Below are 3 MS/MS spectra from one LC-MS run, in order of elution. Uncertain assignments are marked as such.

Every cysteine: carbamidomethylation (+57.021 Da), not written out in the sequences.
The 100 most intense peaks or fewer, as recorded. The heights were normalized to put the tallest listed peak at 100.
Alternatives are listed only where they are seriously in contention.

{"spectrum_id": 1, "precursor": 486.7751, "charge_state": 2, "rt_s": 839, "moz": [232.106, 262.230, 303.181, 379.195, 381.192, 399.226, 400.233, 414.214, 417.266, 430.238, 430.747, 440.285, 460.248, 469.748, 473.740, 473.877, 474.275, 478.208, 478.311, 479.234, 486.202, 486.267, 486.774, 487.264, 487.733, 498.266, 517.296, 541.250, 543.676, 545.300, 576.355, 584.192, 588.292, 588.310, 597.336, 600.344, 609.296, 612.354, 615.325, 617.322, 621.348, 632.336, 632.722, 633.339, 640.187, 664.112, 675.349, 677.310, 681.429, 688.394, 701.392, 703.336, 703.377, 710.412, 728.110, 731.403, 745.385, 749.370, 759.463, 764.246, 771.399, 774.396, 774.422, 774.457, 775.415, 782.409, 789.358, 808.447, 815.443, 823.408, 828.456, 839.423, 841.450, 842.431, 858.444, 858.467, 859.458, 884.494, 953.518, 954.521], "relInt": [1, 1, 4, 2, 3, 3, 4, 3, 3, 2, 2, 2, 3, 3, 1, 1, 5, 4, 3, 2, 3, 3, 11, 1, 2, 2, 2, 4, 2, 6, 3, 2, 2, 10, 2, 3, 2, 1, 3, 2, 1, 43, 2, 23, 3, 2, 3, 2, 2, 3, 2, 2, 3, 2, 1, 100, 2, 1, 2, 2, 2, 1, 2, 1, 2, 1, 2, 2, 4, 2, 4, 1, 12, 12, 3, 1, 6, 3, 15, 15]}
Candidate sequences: {"LQVSELQR": 0.80, "something unlisted": 0.20}
Interpreted peaks: 303.18 is y2, 430.24 is y7(2+), 486.77 is parent(2+), 545.30 is y4, 632.34 is y5, 633.34 is y5 isotope, 731.40 is y6, 841.45 is y7-18, 842.43 is y7-17, 859.46 is y7

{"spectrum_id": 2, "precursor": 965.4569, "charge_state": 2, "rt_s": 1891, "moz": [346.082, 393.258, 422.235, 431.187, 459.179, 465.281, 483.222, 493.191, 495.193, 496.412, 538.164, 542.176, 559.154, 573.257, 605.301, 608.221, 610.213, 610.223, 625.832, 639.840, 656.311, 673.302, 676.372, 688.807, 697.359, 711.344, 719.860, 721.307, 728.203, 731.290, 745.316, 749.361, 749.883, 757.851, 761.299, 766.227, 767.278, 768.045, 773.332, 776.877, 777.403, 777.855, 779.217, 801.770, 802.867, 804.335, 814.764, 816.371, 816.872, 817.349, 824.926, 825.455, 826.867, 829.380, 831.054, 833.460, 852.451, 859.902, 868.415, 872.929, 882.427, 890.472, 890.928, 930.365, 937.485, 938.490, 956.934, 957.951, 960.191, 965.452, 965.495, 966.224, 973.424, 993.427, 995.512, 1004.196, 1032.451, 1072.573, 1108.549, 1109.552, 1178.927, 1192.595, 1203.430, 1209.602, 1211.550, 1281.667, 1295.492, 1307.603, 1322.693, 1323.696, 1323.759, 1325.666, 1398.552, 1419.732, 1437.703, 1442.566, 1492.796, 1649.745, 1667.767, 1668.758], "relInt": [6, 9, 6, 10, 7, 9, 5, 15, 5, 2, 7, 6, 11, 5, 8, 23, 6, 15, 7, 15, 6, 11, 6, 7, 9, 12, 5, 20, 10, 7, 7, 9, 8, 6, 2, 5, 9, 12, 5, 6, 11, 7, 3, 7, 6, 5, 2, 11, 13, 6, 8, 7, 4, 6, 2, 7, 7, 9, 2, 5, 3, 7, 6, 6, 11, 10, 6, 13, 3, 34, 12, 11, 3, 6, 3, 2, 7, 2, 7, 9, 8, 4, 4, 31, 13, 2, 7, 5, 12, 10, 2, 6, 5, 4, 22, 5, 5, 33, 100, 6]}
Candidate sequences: unidentified

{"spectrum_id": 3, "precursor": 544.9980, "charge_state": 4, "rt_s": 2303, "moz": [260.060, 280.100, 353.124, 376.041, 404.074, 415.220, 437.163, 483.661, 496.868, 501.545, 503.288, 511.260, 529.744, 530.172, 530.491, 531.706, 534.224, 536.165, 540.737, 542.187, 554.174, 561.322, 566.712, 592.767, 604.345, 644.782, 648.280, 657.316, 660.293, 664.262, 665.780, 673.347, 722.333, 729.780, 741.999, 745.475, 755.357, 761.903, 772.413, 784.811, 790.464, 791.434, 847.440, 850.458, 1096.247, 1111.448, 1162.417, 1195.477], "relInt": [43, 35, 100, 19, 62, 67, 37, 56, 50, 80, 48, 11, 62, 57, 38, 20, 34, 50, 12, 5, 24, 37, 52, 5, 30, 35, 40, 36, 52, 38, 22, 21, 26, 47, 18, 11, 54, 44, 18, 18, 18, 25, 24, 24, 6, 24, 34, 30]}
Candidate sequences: no reliable match

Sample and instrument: Sample: Nicotiana benthamiana. Sample details: material: leaf; treatment: TurboID-EYFP-p14 (bait); extract: streptavidin enrichment of biotinylated proteins; dose: 200 µM biotin; time: 40 h post-infiltration plus 6 h biotin; method: timsTOF Pro 2, DDA. Proteins were proteolysed with trypsin.